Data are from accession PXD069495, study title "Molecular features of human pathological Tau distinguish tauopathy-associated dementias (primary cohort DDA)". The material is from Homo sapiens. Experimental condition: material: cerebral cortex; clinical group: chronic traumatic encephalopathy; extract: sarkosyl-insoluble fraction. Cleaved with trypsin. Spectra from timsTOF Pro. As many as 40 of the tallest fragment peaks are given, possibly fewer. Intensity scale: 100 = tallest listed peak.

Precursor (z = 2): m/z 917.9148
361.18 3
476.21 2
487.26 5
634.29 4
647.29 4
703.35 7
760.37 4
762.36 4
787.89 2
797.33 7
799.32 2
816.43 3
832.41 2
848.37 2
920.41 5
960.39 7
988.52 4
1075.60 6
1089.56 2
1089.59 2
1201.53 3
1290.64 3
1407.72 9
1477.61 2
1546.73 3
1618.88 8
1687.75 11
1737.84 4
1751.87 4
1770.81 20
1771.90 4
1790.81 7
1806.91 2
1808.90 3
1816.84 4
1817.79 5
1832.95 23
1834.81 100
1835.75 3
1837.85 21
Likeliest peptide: FPLEM(+15.99)QIYC(+71.04)FDADR
Confidence in the match: near certain, 99%
Next best: none close
Elemental formula: C82H119N19O25S2
Precursor error: +4.6 ppm
Protein: Receptor-type tyrosine-protein phosphatase zeta (PTPRZ1, P23471)
Protein positions: 149-162
Organism: Homo sapiens
Order not fixed by the main ion series: P2-L3, C9-F10, A12-R14
Fragment matches:
361.18,y(3)
476.21,y(4)
487.26,b(4)
634.29,b(5)
762.36,b(6)
797.33,y(6)
960.39,y(7)
1201.53,y(9)
1477.61,y(11)
1687.75,y(13)
1834.81,parent